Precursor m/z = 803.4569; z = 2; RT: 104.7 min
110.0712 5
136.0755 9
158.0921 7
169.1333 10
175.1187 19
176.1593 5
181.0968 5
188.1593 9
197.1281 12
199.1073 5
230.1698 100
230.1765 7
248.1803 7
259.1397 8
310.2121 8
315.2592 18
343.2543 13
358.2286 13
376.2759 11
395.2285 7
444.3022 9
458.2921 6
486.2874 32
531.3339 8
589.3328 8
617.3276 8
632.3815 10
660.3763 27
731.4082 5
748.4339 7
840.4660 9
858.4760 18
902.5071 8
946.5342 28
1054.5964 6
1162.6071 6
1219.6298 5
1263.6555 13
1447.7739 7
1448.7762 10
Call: (tmt)-ITSEPTPVIYTR
Conf.: 0.99
Next best: -
Explained intensity: 73% | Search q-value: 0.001 | From protein: Ig-like domain-containing protein (LOC100519997, A0A8D1JJK4) | Measured neutral mass: 1604.899 Da | Stretches of unproven order: P5-T6, P7-V8, I9-T11
Ion assignments: imm(Y) (136.0755) | y(1)-NH3 (158.0921) | PV-CO internal (169.1333) | y(1) (175.1187) | PT-H2O internal (181.0968) | PV internal (197.1281) | PT internal (199.1073) | whole tag (230.1698) | y(2)-NH3 (259.1397) | PVI internal (310.2121) | a(1) (315.2592) | b(1) (343.2543) | PTPV internal (395.2285) | b(2) (444.3022) | b(3) (531.3339) | a(4) (632.3815) | b(4) (660.3763) | y(6)-NH3 (731.4082) | y(6) (748.4339) | b(6)-H2O (840.4660) | b(6) (858.4760) | y(8) (946.5342) | b(8) (1054.5964) | y(10) (1162.6071) | y(11) (1263.6555)

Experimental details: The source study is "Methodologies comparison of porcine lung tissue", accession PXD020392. The sample was obtained from Sus scrofa domesticus. The sample: material: lung tissue; tmt mix: control and hydrogen sulfide inhalation lung samples; fraction: fraction 4. Protease used: trypsin. The peptide ions were fragmented by HCD; the mass spectrometer was Orbitrap Fusion Lumos.